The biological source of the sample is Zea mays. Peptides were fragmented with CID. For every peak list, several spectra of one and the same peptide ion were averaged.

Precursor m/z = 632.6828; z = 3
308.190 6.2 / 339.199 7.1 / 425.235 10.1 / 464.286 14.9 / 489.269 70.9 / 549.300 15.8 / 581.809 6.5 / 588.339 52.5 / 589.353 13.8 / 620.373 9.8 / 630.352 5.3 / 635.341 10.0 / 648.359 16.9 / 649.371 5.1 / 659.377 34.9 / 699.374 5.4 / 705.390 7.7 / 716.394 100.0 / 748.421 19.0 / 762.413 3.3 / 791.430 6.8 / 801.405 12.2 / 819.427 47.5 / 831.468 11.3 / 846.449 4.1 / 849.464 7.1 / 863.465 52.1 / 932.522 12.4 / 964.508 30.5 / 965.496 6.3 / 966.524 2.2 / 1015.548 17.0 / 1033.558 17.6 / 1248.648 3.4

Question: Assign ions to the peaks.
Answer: 489.27 -> y5 | 588.34 -> y6 | 659.38 -> y7 | 716.39 -> y8 | 863.47 -> y9 | 964.51 -> y10 | 1248.65 -> y14 | 549.30 -> b6 | 648.36 -> b7 | 705.39 -> b8 | 762.41 -> b9 | 819.43 -> b10 | 932.52 -> b11 | 1033.56 -> b12 | 699.37 -> y8-NH3 | 846.45 -> y9-NH3 | 630.35 -> b7-H2O | 801.41 -> b10-H2O | 1015.55 -> b12-H2O | 620.37 -> a7 | 791.43 -> a10 | 308.19 -> internal PPL | 464.29 -> internal PPLGV | 589.35 -> y6 13C | 649.37 -> b7 13C | 965.50 -> y10 13C

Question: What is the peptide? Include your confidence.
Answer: PSPPLGVGGGLTFGAVSVAGR, probability 99%

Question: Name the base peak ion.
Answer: m/z 716.394 is identified as y8, representing the last 8 residues (GAVSVAGR), charge 1+.

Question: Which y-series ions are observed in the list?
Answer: y5, y6, y7, y8, y9, y10 and y14.

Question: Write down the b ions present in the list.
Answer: b6, b7, b8, b9, b10, b11 and b12.